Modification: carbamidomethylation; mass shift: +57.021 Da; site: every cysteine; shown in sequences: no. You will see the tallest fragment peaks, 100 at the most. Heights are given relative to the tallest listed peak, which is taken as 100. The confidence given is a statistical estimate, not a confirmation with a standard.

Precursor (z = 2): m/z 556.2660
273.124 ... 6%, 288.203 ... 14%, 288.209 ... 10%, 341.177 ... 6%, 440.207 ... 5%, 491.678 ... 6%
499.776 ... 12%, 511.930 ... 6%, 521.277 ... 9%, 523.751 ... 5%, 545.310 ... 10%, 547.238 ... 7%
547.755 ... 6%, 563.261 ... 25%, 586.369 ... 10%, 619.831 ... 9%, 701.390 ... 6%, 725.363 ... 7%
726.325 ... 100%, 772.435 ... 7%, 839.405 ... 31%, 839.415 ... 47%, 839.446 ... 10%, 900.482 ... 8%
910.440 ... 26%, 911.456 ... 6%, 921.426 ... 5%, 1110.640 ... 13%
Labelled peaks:
288.203 y2
563.261 y4
726.325 y5
839.405 y6
910.440 y7
273.124 b3
547.755 precursor-NH3 2+
Top hit: SNALYCDIR
Probability: 99%
Mods: only the fixed ones; Molecular formula: C46H74N14O16S; Mass error: +4.2 ppm; Intensity explained: 51%; Backbone bonds with an ion: 5 of 8; Order not shown by the fragments: S1-N2, C6-D7, I8-R9

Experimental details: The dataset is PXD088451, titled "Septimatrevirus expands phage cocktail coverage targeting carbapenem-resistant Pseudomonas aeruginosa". The digest was prepared with trypsin. Mass spectrometer: timsTOF HT.